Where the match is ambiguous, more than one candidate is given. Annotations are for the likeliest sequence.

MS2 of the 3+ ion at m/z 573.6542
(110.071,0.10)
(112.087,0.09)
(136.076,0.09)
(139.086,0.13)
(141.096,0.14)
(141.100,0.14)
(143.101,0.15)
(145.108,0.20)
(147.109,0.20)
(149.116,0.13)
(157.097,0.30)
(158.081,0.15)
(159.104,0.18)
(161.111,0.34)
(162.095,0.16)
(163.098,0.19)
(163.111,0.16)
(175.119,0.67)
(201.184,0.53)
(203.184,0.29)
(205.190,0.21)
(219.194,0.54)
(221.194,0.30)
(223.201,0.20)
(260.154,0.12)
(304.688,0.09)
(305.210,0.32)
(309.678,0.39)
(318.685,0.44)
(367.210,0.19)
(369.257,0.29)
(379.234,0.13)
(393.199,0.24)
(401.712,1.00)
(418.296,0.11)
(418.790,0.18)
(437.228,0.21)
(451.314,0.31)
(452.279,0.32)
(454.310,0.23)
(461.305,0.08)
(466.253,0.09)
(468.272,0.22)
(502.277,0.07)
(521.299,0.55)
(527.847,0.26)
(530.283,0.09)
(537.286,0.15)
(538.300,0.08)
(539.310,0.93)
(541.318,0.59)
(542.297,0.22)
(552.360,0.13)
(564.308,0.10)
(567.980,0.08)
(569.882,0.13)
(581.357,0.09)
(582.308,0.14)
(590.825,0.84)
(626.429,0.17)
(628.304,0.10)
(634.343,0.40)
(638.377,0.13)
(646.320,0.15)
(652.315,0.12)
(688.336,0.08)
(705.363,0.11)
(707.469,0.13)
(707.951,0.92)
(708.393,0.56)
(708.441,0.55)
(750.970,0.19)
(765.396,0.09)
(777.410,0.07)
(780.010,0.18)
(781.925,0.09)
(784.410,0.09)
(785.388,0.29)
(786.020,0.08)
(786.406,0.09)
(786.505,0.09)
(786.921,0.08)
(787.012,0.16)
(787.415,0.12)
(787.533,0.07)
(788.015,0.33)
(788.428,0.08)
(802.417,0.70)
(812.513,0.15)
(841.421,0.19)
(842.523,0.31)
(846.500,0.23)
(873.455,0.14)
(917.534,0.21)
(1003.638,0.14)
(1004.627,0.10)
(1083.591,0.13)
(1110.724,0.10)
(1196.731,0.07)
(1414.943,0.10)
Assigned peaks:
401.712: y7 2+
539.310: b2
590.825: y11 2+
802.417: y7
175.119: y1
521.299: b2-H2O
634.343: y12 2+
452.279: b1
305.210: intact tag
785.388: y7-NH3
393.199: y7-NH3 2+
846.500: b5
542.297: y10 2+
437.228: y8 2+
917.534: b6
582.308: y11-NH3 2+
873.455: y8
379.234: internal-PPLA
1083.591: y10
260.154: y4 2+
705.363: y6
628.304: internal-PGESTR
784.410: y7-H2O
112.087: immonium R-NH3
567.980: parent-NH3 3+
688.336: y6-NH3
502.277: y4-NH3
Assignment: [+304.2054]-FSPPLAPGESTRR
Confidence in the match: 99%
Lower-ranked matches: nothing close
Molecular formula: C69[13C]7H123N22[15N]O22; Calculated monoisotopic mass: 1717.9418 Da; Intensity explained: 36%; Bond coverage: 8 of 12; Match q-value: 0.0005; From protein: Bifunctional trehalose-6-phosphate synthase (TPS2, B7G836); Residues: 950-962; Precursor neutral mass: 1717.941 Da; Residues the ladder does not order: P4-L5, G8-E9, S10-R12

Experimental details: Organism: Phaeodactylum tricornutum. Sample conditions: material: cells. Digested with trypsin. Instrument of acquisition: LTQ Orbitrap Velos.